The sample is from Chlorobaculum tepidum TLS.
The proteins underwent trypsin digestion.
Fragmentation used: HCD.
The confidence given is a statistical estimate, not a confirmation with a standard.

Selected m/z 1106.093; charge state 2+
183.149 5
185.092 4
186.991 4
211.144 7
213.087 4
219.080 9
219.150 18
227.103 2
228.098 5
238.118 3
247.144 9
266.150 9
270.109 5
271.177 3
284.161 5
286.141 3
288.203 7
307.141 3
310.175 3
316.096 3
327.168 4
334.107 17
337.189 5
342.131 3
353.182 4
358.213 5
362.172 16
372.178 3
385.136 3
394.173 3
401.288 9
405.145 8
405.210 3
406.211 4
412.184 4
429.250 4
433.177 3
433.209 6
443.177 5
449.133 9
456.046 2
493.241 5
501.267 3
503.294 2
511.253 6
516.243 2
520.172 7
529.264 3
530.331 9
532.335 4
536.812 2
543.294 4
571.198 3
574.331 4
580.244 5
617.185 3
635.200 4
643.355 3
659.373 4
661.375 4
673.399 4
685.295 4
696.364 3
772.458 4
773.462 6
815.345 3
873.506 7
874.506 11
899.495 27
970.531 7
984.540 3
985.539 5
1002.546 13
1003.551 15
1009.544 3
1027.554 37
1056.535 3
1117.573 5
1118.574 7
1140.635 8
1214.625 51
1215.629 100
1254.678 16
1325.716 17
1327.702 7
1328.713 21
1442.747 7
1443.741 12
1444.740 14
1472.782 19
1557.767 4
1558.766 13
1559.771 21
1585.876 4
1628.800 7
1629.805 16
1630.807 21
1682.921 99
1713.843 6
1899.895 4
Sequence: SSAPSVPIFANIGAPEVAAGLSR 98%
Molecular formula: C98H159N27O31 | Calculated mass: 2210.1695 Da | Cleavages seen: 12 of 22 | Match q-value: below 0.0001 | Taxon: Chlorobaculum tepidum
Peak identities: [(503.294, "y5"), (574.331, "y6"), (673.399, "y7"), (899.495, "y9"), (970.531, "y10"), (1027.554, "y11"), (1140.635, "y12"), (1254.678, "y13"), (1325.716, "y14"), (1472.782, "y15"), (1585.876, "y16"), (1682.921, "y17"), (529.264, "b6"), (1009.544, "y11-H2O"), (228.098, "b3-H2O"), (412.184, "b5-H2O"), (511.253, "b6-H2O"), (501.267, "a6"), (266.150, "int. PSV-H2O"), (284.161, "int. PSV"), (358.213, "int. PIF"), (429.250, "int. PIFA"), (543.294, "int. PIFAN")]
Probably mixed in: FVDAM[+15.9949]ADDLPDETIEEIIR, charge 2, m/z 1104.52; its peaks: b2 247.144, y2 288.203, b3 362.172, y3 401.288, b4 433.209, y4 530.331, b5 580.244, y5 659.373, y6 772.458, y7 873.506, y8 1002.546, y9 1117.573, y10 1214.625, y11 1327.702, y13 1557.767, y14 1628.800